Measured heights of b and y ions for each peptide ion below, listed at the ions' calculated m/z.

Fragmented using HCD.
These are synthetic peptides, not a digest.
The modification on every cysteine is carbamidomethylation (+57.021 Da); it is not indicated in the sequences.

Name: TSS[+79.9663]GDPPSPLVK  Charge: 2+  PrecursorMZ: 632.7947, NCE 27
147.113 8 y1
189.087 7 b2
246.181 3 y2
356.085 2 b3
369.231 37 y7^2
456.318 8 y4
528.134 29 b5
640.403 7 y6
737.456 100 y7
909.504 4 y9
1019.408 2 b10
1076.502 5 y10

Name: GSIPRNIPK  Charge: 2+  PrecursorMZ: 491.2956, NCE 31
145.061 3 b2
147.113 13 y1
244.166 82 y2
258.145 1 b3
362.727 31 y6^2
369.716 3 b7^2
418.243 1 b8^2
419.269 7 y7^2
462.785 4 y8^2
511.299 3 b5
625.342 42 b6
627.394 3 y5
724.446 100 y6
738.426 82 b7
837.531 5 y7

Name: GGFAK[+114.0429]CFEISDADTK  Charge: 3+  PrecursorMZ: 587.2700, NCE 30
115.050 5 b2
147.113 6 y1
248.160 30 y2
262.119 19 b3
318.645 2 y6^2
333.156 9 b4
363.187 8 y3
368.166 1 b6^2
375.187 3 y7^2
434.225 19 y4
441.700 2 b7^2
506.221 3 b8^2
549.251 22 y5
575.294 12 b5
593.258 3 y10^2
606.279 2 b10^2
636.284 100 y6
714.327 14 y11^2
735.324 12 b6
749.368 63 y7
749.846 8 y12^2
823.380 3 y13^2
878.410 22 y8
882.393 9 b7
1011.435 20 b8
1025.479 10 y9
1124.519 1 b9
1185.509 7 y10

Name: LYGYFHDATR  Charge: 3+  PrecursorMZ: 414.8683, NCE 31
175.119 20 y1
276.167 6 y2
277.155 4 b2
300.148 100 y5^2
347.204 53 y3
373.683 52 y6^2
455.214 13 y7^2
462.231 88 y4
483.725 46 y8^2
484.219 23 b8^2
565.257 14 y9^2
599.290 96 y5
746.358 56 y6
909.421 7 y7
966.443 11 y8
967.431 7 b8

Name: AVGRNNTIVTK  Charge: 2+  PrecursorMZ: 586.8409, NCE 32
147.113 45 y1
248.160 100 y2
347.229 35 y3
357.188 25 b7^2
413.730 10 b8^2
501.788 10 y9^2
513.788 5 b10^2
713.369 40 b7
826.453 75 b8
925.521 95 b9
1026.569 20 b10

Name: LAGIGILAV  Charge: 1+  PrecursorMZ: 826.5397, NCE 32
185.128 9 b2
189.123 7 y2
242.150 63 b3
302.207 2 y3
355.234 100 b4
412.255 54 b5
472.313 9 y5
525.340 64 b6
638.424 12 b7
709.461 5 b8

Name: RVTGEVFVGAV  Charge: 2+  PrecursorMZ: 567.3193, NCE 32
118.086 23 y1
189.123 16 y2
246.145 8 y3
395.216 9 b7^2
444.751 6 b8^2
543.289 12 b5
642.357 52 b6
789.425 100 b7
888.494 36 b8
945.515 51 b9
1016.552 11 b10

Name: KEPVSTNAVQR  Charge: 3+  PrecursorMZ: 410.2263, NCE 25
175.119 11 y1
201.627 7 y3^2
237.145 4 y4^2
258.145 10 b2
271.153 4 b5^2
294.167 5 y5^2
303.178 100 y2
344.690 5 y6^2
355.198 10 b3
378.698 4 b7^2
402.246 82 y3
414.217 9 b8^2
454.266 45 b4
473.283 69 y4
486.267 3 y9^2
541.298 23 b5
587.326 56 y5
642.346 14 b6
688.374 7 y6
756.389 25 b7
775.406 4 y7
827.426 12 b8

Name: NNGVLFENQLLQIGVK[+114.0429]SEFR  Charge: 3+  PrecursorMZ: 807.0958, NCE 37
175.119 11 y1
226.119 6 y3^2
229.093 76 b2
286.115 65 b3
322.187 22 y2
385.183 20 b4
390.704 2 y5^2
451.230 4 y3
468.749 2 y7^2
498.267 5 b5
525.291 2 y8^2
538.262 24 y4
645.336 1 b6
774.378 3 b7
780.400 24 y5
823.455 2 y13^2
879.468 12 y6
888.421 2 b8
936.490 100 y7
1016.480 5 b9
1049.574 48 y8
1129.564 1 b10
1177.632 47 y9
1290.716 39 y10
1403.801 14 y11
1531.859 3 y12
1645.902 3 y13
1774.945 1 y14

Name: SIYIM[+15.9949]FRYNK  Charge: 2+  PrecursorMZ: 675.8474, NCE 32
147.113 19 y1
201.123 84 b2
261.156 11 y2
364.187 71 b3
437.716 11 y6^2
477.271 7 b4
494.258 28 y7^2
575.789 100 y8^2
580.320 15 y4
624.306 2 b5
632.331 7 y9^2
727.389 47 y5
874.424 77 y6
927.476 5 b7
987.508 50 y7
1090.539 3 b8
1150.571 61 y8
1204.582 6 b9

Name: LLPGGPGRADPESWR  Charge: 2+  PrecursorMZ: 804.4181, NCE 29
175.119 9 y1
227.175 2 b2
361.198 2 y2
448.230 8 y3
585.786 1 y10^2
614.297 2 y11^2
674.326 100 y5
691.334 14 y13^2
747.876 1 y14^2
748.446 1 b8
860.390 1 y7
934.510 79 b10
1160.606 5 b12
1381.661 1 y13
1433.717 2 b14

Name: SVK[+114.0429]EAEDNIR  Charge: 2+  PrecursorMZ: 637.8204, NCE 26
175.119 4 y1
187.108 5 b2
288.203 2 y2
402.246 4 y3
429.246 24 b3
517.273 7 y4
544.770 100 y8^2
558.288 7 b4
594.304 5 y9^2
629.325 8 b5
646.315 11 y5
717.353 27 y6
758.368 2 b6
846.395 45 y7
873.395 2 b7
1088.533 15 y8
1100.522 2 b9

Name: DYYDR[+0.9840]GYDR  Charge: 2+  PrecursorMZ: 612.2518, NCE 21
175.119 8 y1
279.098 100 b2
290.146 16 y2
442.161 28 b3
453.209 11 y3
473.207 93 y7^2
510.231 75 y4
554.738 9 y8^2
557.188 18 b4
667.316 21 y5
714.273 7 b5
771.294 2 b6
782.343 57 y6
934.358 2 b7
945.406 65 y7
1049.385 1 b8